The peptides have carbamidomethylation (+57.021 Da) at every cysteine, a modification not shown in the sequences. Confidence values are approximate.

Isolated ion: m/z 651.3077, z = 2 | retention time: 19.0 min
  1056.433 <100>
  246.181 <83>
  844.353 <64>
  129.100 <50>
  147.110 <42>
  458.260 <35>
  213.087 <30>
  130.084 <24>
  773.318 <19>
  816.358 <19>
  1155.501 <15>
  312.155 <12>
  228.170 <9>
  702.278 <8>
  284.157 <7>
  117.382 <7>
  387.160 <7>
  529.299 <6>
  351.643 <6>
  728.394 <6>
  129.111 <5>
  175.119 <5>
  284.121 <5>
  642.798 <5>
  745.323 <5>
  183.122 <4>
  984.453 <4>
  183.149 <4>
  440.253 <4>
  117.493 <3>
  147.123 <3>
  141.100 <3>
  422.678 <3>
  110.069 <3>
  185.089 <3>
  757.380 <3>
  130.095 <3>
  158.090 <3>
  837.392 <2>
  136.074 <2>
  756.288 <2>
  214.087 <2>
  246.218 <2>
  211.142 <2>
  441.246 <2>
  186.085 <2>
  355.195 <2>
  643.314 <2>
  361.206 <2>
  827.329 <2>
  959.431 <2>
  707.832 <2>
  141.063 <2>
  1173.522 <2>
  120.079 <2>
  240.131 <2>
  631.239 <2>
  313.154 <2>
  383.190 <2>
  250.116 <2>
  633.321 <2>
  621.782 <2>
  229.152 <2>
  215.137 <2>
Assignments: 1056.43 b(10)+, 246.18 y(2)+, 844.35 b(8)+, 147.11 y(1)+, 458.26 y(4)+, 213.09 int. PD, 130.08 y(1)-NH3+, 773.32 b(7)+, 816.36 a(8)+, 1155.50 b(11)+, 312.16 int. PDV, 228.17 y(2)-H2O+, 702.28 b(6)+, 387.16 b(7)++, 529.30 y(5)+, 351.64 b(6)++, 284.12 int. APD, 642.80 parent-NH3++, 745.32 a(7)+, 183.12 b(1)+, 440.25 y(4)-H2O+, 422.68 b(8)++, 185.09 int. PD-CO, 756.29 b(7)-NH3+, 361.21 y(3)+, 827.33 b(8)-NH3+, 240.13 int. AAP, 631.24 b(5)+, 383.19 int. APDV, 229.15 y(2)-NH3+
Plausible peptides: {"(+26.02)-RACGCAAAPDVK": 0.60}
Precursor neutral mass: 1300.601 Da

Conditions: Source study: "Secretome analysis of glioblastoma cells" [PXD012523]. Sample origin: Homo sapiens. Sample details: strain: LN308 glioblastoma cell line; material: conditioned medium (secretome); medium: serum-free DMEM; extract: ethanol-precipitated proteins, tryptic digest. Digested with trypsin. Spectra were acquired by HCD fragmentation; the instrument was Q Exactive.